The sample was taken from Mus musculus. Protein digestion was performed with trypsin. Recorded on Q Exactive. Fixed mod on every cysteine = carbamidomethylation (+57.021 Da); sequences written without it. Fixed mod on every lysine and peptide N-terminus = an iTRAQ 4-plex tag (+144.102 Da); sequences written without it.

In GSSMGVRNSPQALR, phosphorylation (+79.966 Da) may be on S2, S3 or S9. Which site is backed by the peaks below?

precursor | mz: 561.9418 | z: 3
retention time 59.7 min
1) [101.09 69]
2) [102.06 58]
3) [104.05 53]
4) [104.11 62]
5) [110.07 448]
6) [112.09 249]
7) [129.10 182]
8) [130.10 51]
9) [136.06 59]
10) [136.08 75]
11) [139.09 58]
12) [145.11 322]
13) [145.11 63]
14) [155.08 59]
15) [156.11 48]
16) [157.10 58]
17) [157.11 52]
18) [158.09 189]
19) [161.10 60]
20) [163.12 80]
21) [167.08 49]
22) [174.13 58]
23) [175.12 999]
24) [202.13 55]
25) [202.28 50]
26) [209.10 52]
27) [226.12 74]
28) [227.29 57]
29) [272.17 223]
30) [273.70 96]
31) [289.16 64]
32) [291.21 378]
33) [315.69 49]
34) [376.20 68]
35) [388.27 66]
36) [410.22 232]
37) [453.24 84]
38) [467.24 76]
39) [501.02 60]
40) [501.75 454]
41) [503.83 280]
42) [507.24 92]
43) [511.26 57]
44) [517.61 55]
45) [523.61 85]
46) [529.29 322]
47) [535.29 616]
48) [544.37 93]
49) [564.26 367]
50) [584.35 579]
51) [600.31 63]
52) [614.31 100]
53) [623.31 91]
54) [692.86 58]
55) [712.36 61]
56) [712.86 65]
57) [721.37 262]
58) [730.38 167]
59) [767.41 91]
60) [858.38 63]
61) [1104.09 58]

Supporting ion data: b7^2 at 410.22, b4 at 507.24 and b5 at 564.26. Fit: S9, not S3. Putting the modification on S9 matches b7^2 at 410.22, b4 at 507.24 and b5 at 564.26; putting it on S2 does not. site: S9 | peptide: GSSMGVRNS[Phospho]PQALR.

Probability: 99%
Fragment ions: 104.05: imm M, 112.09: imm R-NH3, 129.10: internal-GV-CO, 145.11: intact tag, 157.10: internal-GV, 157.11: y1-H2O, 158.09: y1-NH3, 174.13: a1, 175.12: y1, 202.13: b1, 226.12: internal-PQ, 289.16: b2, 376.20: b3, 410.22: b7^2, 467.24: b8^2, 501.75: b9-H3PO4^2, 507.24: b4, 511.26: y8^2, 529.29: precursor-H3PO4^3, 564.26: b5, 584.35: y5, 614.31: b11-H3PO4^2, 692.86: y13-H3PO4^2, 767.41: y7-H3PO4